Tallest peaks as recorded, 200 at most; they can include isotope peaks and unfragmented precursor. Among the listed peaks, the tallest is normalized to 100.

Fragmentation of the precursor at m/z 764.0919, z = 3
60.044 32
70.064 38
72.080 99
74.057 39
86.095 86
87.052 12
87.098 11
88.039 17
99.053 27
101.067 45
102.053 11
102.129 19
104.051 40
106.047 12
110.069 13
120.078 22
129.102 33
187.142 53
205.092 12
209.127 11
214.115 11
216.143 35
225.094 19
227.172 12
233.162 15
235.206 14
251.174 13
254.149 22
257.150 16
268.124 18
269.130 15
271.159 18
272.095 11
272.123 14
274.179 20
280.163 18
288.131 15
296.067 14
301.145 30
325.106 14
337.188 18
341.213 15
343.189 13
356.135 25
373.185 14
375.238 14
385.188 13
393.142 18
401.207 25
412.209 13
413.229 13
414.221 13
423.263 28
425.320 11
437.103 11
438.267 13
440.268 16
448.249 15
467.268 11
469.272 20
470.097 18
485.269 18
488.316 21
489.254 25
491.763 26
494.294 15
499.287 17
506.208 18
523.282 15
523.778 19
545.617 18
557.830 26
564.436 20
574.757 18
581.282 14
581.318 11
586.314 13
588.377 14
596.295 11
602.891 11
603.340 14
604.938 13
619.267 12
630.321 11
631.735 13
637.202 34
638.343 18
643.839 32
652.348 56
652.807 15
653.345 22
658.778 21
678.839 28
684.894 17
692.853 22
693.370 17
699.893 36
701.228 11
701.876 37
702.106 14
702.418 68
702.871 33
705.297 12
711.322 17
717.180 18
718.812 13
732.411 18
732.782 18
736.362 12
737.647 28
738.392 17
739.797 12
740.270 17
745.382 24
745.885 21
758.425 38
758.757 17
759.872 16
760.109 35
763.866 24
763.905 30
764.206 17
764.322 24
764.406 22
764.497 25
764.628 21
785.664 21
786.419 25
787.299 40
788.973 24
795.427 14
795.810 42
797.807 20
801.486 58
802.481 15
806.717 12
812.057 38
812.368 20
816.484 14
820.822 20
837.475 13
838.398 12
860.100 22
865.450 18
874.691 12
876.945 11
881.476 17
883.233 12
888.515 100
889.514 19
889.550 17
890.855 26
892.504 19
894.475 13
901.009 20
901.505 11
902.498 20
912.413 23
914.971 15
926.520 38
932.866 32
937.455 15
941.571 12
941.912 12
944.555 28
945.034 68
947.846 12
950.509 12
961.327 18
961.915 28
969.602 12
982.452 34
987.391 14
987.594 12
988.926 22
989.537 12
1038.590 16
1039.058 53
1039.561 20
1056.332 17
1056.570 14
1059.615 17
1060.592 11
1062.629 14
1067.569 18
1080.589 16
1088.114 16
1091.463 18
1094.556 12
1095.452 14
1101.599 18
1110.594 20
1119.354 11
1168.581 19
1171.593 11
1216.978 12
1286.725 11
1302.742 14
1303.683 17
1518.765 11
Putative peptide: LTGMSFRVPTVNVSVVDLTVR (good, 90%)
Calculated monoisotopic mass: 2289.2515 Da
Share of listed intensity explained: 28%
Cleavages seen: 10 of 20
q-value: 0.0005
Ion assignments: 60.044 = imm S, 70.064 = imm P, 72.080 = imm V, 86.095 = imm L/I, 87.098 = imm L/I M+1, 88.039 = imm D, 104.051 = imm M, 120.078 = imm F, 187.142 = a2, 254.149 = b3-H2O, 375.238 = y3, 385.188 = b4-H2O, 488.316 = y4, 494.294 = y9^2, 586.314 = y5-NH3, 603.340 = y5, 643.839 = b12-NH3^2, 652.348 = b12^2, 693.370 = b13-NH3^2, 699.893 = y13^2, 701.876 = b13^2, 702.418 = y6, 745.382 = b14^2, 745.885 = b14^2 M+1, 758.425 = parent-NH3^3, 758.757 = parent-NH3^3 M+1, 786.419 = b15-NH3^2, 801.486 = y7, 888.515 = y8, 889.514 = y8 M+1, 892.504 = y16-NH3^2, 901.009 = y16^2, 901.505 = y16^2 M+1, 987.594 = y9, 989.537 = b9, 1080.589 = y20-NH3^2, 1303.683 = b12

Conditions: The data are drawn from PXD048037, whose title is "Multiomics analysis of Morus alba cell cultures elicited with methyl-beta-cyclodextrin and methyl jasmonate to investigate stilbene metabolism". Species: Morus alba. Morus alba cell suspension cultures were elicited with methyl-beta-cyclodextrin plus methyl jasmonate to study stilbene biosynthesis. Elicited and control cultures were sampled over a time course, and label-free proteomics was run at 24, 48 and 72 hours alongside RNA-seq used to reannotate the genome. Sample details: material: suspension culture cells; extract: total protein, phenol extraction, tryptic digest; treatment: control (unelicited); time: 72 h. Digestion: trypsin. Instrument used: 6550 iFunnel Q-TOF LC/MS. Fragmentation used: CID.